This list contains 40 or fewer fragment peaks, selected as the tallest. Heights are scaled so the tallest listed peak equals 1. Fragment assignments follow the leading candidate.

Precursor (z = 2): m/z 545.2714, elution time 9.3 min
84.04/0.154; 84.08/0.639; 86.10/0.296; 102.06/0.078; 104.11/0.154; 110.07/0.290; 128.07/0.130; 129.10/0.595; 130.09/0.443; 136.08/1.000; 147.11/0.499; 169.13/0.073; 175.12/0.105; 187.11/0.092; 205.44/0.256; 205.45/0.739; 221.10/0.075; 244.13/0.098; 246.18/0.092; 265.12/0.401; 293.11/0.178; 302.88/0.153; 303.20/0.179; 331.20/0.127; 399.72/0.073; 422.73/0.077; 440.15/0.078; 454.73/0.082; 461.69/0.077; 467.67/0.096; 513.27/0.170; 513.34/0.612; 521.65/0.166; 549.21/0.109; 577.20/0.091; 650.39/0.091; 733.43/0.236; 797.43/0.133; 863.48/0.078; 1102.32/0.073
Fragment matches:
| m/z | ion |
|---|---|
| 84.04 | immonium E-H2O |
| 84.08 | immonium K-NH3 |
| 86.10 | immonium L/I |
| 102.06 | immonium E |
| 110.07 | immonium H |
| 129.10 | y(1)-H2O |
| 130.09 | y(1)-NH3 |
| 136.08 | immonium Y |
| 147.11 | y(1) |
| 246.18 | y(2) |
| 265.12 | a(2) |
| 293.11 | b(2) |
| 303.20 | y(3) |
| 440.15 | b(3) |
| 454.73 | y(8)-H2O^2 |
| 513.27 | p-CH4SO^2 |
| 513.34 | y(5) |
| 549.21 | a(4) |
| 577.20 | b(4) |
| 650.39 | y(6) |
| 733.43 | y(7)-CH4SO |
| 797.43 | y(7) |
Matches: {"YEM[+15.9949]HPLGVK": 0.99}
Modified residues: oxidation on M3; Elemental formula: C49H76N12O14S; Calculated mass: 1088.5325 Da; Error: -3.9 ppm; Cleavages seen: 6 of 8; Taxon: Mus musculus; Observed mass: 1088.528 Da; Order not shown by the fragments: Y1-E2, P5-L6

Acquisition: Sampled organism(s): Mus musculus. Experimental condition: treatment: IgG control pull-down. Cleaved with trypsin. Instrument = Q Exactive; fragmentation = HCD.